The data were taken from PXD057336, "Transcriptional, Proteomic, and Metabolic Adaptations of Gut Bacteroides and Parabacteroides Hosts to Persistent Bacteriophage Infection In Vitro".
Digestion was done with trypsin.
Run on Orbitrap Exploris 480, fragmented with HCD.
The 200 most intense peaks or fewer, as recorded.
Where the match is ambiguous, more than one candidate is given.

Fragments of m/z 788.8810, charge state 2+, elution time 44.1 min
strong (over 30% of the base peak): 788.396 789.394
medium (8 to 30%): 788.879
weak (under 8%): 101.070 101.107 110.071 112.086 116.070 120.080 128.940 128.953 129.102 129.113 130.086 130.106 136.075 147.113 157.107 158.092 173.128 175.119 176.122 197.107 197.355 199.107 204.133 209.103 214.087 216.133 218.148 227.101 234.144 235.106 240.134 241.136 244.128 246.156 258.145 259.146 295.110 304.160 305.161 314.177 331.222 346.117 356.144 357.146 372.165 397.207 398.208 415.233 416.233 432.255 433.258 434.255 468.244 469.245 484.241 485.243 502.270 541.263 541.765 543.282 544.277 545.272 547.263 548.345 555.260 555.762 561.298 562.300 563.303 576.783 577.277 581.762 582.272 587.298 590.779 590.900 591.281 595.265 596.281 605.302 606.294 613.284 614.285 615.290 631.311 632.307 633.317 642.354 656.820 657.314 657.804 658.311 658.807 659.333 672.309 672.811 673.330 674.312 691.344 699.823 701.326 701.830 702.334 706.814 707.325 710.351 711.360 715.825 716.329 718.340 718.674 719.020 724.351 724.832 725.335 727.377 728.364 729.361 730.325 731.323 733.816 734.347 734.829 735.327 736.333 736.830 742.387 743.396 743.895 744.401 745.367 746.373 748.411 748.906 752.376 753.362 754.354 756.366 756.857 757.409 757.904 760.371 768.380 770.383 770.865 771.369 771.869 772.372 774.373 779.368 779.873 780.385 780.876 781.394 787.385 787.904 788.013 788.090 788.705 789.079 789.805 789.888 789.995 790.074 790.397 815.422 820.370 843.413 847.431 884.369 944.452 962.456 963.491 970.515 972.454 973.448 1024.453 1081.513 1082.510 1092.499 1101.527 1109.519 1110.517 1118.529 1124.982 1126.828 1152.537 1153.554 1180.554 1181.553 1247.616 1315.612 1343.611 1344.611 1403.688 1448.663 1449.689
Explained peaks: 147.113 -> y1 +K; 234.144 -> y2 +S; 397.207 -> y3 +Y; 468.244 -> y4 +A; 605.302 -> y5 +H; 734.347 -> y6 +E; 847.431 -> y7 +L; 962.456 -> y8 +D; 753.362 -> y13++; 346.117 -> b4; 730.325 -> b7 +IRD; 843.413 -> b8 +L; 972.454 -> b9 +E; 1109.519 -> b10 +H; 555.260 -> b10++; 1180.554 -> b11 +A; 590.779 -> b11++; 1343.611 -> b12 +Y; 672.309 -> b12++; 715.825 -> b13++ +S; 129.102 -> y1-H2O; 130.086 -> y1-NH3; 216.133 -> y2-H2O; 587.298 -> y5-H2O; 944.452 -> y8-H2O; 1101.527 -> y9-NH3; 706.814 -> b13-H2O++; 101.070 -> a2; 158.092 -> a3; 702.334 -> a7; 815.422 -> a8; 1081.513 -> a10; 1315.612 -> a12; 779.873 -> precursor-H2O++; 788.879 -> precursor++; 209.103 -> HA internal; 235.106 -> AY internal; 372.165 -> HAY internal; 101.107 -> K immonium; 110.071 -> H immonium; 112.086 -> R-NH3 immonium; 129.113 -> R immonium; 136.075 -> Y immonium; 130.106 -> y1-H2O 13C; 398.208 -> y3 13C; 469.245 -> y4 13C; 555.762 -> b10++ 13C; 591.281 -> b11++ 13C; 672.811 -> b12++ 13C; 716.329 -> b13++ 13C; 731.323 -> b7 13C; 1082.510 -> a10 13C; 1110.517 -> b10 13C; 1181.553 -> b11 13C; 1344.611 -> b12 13C
Top candidate: AGGC[+57.0215]IRDLEHAYSK - secure, 99%
Chemical formula: C66H105N21O22S
Monoisotopic mass: 1575.7464 Da
Matched intensity: 14%
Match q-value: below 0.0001
Neutral mass: 1575.747 Da